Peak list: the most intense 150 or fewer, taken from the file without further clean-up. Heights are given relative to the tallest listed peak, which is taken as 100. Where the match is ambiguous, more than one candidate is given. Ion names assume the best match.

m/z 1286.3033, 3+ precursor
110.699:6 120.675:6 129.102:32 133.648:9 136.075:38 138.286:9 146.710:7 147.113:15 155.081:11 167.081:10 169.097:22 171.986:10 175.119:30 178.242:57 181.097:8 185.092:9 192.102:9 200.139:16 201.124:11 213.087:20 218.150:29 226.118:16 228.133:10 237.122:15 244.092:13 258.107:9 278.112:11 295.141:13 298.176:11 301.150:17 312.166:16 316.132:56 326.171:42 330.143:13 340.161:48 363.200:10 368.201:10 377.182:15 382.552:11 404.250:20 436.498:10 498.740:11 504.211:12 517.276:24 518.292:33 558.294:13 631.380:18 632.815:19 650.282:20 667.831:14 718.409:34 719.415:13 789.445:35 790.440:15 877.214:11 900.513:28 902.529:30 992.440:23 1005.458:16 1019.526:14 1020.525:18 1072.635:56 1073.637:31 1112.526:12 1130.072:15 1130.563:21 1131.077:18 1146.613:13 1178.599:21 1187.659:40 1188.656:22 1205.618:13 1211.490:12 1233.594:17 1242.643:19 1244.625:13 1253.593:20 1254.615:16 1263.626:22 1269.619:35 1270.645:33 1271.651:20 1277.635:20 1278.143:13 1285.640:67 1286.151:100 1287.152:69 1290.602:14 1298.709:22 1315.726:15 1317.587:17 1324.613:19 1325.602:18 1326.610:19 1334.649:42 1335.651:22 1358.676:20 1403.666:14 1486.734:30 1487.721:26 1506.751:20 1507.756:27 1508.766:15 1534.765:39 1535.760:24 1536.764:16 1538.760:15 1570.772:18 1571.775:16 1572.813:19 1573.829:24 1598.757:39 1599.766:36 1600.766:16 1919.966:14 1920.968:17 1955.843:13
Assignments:
147.113,y1 +K
218.150,y2 +A
404.250,y4 +SV
518.292,y5 +N
631.380,y6 +L
718.409,y7 +S
789.445,y8 +A
902.529,y9 +L
1072.635,y11 +GL
1187.659,y12 +N(+0.98)
1315.726,y13 +Q
1572.813,y16 +GAE
1919.966,y19 +PSY
1130.072,y23^2
1270.645,y26^2 +PLA
1317.587,b13
1598.757,b16 +PLA
129.102,y1-18
200.139,y2-18
201.124,y2-17
1253.593,b13-64
1534.765,b16-64
1326.610,b27-18^2
237.122,a2
1570.772,a16
226.118,internal GAP
258.107,internal GAE
301.150,internal NSV
316.132,internal PAM(+15.99)
340.161,internal PGAN
136.075,imm(Y)
719.415,y7 iso1
1073.637,y11 iso1
1188.656,y12 iso1
1535.760,b16-64 iso1
1536.764,b16-64 iso2
1571.775,a16 iso1
1573.829,y16 iso1
1599.766,b16 iso1
1600.766,b16 iso2
1920.968,y19 iso1
Top hit: YTPAM(+15.99)PDGRPSGAPLAPGANPSYGAEQN(+0.98)GLLASLNSVAK (confidence 80%)
Observed mass: 3855.888 Da

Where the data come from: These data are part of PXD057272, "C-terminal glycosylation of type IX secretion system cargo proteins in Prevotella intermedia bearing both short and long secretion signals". In terms of species, the sample is from Prevotella intermedia ATCC 25611 = DSM 20706. Sample conditions: strain: ATCC 25611; medium: brain-heart infusion and tryptic soy broth with hemin, vitamin K and cysteine; time: 24 h growth. Proteins were cut into peptides with trypsin. What were the spectra measured on? Orbitrap Fusion Lumos.